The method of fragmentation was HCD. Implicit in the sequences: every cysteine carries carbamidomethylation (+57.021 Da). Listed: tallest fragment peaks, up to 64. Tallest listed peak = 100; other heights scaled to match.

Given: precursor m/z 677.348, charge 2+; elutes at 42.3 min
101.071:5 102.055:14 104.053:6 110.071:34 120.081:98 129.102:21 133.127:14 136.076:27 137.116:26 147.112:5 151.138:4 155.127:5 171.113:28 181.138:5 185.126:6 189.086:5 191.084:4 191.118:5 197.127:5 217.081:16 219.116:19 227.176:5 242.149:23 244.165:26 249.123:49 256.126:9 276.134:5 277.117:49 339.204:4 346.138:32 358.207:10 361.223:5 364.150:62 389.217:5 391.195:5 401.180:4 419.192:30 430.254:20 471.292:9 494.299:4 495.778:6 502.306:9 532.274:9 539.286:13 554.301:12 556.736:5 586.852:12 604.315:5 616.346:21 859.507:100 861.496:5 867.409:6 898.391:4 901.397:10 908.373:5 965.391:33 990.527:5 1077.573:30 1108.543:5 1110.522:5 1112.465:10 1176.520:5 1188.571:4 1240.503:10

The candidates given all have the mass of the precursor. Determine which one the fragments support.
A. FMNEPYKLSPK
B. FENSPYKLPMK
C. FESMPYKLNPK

Answer: C
The counts of b and y ions that match are 3 for A, 4 for B and 12 for C.

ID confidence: 99%
Assigned peaks: imm E = 102.055, imm M = 104.053, imm F = 120.081, y1-H2O+ = 129.102, imm Y = 136.076, y1+ = 147.112, internal-ES-CO = 189.086, internal-ES = 217.081, y2+ = 244.165, a2+ = 249.123, b2+ = 277.117, b3-H2O+ = 346.138, y3+ = 358.207, b3+ = 364.150, internal-PYK = 389.217, y7++ = 430.254, y4+ = 471.292, y8++ = 495.778, y9++ = 539.286, internal-PYKLN = 616.346, y7+ = 859.507, y9+ = 1077.573, b9+ = 1110.522